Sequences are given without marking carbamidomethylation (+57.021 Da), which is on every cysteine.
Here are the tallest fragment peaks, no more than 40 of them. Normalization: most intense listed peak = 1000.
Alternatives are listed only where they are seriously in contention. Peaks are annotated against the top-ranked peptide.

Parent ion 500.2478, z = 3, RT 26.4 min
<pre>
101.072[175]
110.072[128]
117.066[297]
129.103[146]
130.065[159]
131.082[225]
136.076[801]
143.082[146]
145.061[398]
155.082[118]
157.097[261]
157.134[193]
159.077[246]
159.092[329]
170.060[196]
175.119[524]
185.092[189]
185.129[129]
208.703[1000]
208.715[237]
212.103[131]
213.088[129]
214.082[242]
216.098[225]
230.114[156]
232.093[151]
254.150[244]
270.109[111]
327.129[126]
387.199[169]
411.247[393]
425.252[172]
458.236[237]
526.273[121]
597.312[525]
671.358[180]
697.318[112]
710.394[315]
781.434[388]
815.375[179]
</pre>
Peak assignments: 175.119 [y1+ +R], 411.247 [y3+ +HV], 526.273 [y4+ +D], 597.312 [y5+ +A], 710.394 [y6+ +I], 781.434 [y7+ +A], 145.061 [b2+ +SG], 232.093 [b3+ +S], 214.082 [b3-H2O+], 117.066 [a2+], 212.103 [int SAA-H2O], 216.098 [int GSA], 230.114 [int SAA], 101.072 [Imm-Q], 110.072 [Imm-H]
Sequence: SGSAADTQAIADHVR
Conf.: secure
Error: +2.9 ppm
Cleavages seen: 8 of 14
Residues whose order the peaks leave open: S1-G2, A4-Q8, H13-V14

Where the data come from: Sample organism: Macrostomum lignano. Conditions of this sample: strain: DV1; material: tail tissue; extract: deglycosylated. Proteins were subjected to digestion with trypsin. Acquisition details: instrument Q Exactive, fragmentation HCD.